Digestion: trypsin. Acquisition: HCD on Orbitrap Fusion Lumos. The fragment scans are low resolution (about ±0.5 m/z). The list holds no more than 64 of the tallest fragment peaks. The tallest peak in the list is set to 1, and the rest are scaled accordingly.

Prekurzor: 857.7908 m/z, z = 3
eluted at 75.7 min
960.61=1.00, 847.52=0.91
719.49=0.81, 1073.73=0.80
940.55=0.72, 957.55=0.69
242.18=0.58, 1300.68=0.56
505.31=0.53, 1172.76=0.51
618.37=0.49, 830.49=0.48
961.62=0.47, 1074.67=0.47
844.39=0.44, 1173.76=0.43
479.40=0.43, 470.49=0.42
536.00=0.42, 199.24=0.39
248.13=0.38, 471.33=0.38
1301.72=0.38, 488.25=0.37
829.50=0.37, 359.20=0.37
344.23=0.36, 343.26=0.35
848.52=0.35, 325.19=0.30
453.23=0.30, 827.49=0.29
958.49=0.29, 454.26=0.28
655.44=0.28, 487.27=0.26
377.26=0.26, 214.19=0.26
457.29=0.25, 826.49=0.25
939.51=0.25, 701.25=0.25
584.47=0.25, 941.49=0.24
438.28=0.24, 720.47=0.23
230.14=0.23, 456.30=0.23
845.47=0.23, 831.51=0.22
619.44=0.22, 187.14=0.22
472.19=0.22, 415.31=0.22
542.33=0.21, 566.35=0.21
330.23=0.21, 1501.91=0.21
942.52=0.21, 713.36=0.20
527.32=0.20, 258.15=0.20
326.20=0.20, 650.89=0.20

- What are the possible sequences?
  QLSESQGNLIDDVVLIQTLQETK (secure, 99%)

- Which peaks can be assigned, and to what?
  - y2, 248.13
- y3, 377.26
- y4, 505.31
- y5, 618.37
- y6, 719.49
- y7, 847.52
- y8, 960.61
- y9, 1073.73
- y10, 1172.76
- y13, 1501.91
- b2, 242.18
- b8, 844.39
- b9, 957.55
- b12, 1300.68
- b12++, 650.89
- y4-H2O, 487.27
- b5-H2O, 527.32
- b6-H2O, 655.44
- b7-NH3, 713.36
- b8-H2O, 826.49
- b8-NH3, 827.49
- b9-H2O, 939.51
- b11-H2O++, 584.47
- a2, 214.19
- y5 iso1, 619.44
- y6 iso1, 720.47
- b8 iso1, 845.47
- y7 iso1, 848.52
- b9 iso1, 958.49
- y8 iso1, 961.62
- y9 iso1, 1074.67
- y10 iso1, 1173.76
- b12 iso1, 1301.72

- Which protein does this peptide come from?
  Dynein heavy chain, putative (Tb03.27F10.490, Q57WX6), residues 3716 to 3738.

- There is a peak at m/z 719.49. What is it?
  mz=719.49; ion=y6; description=the last 6 residues (TLQETK), charge 1+

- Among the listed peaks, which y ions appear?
  y2, y3, y4, y5, y6, y7, y8, y9, y10 and y13.